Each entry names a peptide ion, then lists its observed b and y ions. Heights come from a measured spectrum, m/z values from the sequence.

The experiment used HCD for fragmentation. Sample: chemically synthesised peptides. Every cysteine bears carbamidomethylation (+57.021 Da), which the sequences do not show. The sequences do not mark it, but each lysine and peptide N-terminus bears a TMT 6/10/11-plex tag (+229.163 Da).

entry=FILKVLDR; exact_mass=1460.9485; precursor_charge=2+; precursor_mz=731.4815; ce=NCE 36
"175.119","100" = y1
"1287.844","86" = b7
"644.426","84" = b7++
"377.239","28" = b1
"1085.724","23" = y7
"490.323","16" = b2
"972.640","16" = y6
"960.665","12" = b4
"530.370","10" = b5++
"586.912","9" = b6++
"603.407","9" = b3
"859.556","9" = y5
"1059.733","8" = b5
"480.836","7" = b4++
"290.146","6" = y2
"502.298","6" = y4
"1172.817","6" = b6
"543.366","5" = y7++
"403.230","4" = y3
"430.282","2" = y5++
"486.824","2" = y6++
//

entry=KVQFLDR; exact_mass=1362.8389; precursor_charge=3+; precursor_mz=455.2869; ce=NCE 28
"595.371","100" = b6++
"175.119","95" = y1
"407.781","36" = b3++
"481.315","32" = b4++
"294.218","16" = b1++
"537.857","16" = b5++
"343.752","12" = b2++
"550.298","7" = y4
"777.425","7" = y6
"678.357","6" = y5
"290.146","3" = y2
"403.230","3" = y3
//

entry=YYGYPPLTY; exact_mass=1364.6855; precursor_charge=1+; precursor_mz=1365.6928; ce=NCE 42
"393.234","100" = b1
"613.318","73" = b3
"556.297","67" = b2
"283.129","17" = y2
"590.318","10" = y5
"776.382","8" = b4
"182.081","6" = y1
"493.266","6" = y4
"396.213","2" = y3
//

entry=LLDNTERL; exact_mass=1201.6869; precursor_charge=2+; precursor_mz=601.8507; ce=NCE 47
"571.365","100" = b3
"343.254","77" = b1
"632.336","44" = y5
"685.408","41" = b4
"456.338","39" = b2
"288.203","35" = y2
"747.363","19" = y6
"860.447","13" = y7
"915.498","12" = b6
"417.246","11" = y3
"132.102","9" = y1
"786.456","9" = b5
"518.293","5" = y4
"536.303","3" = b7++
//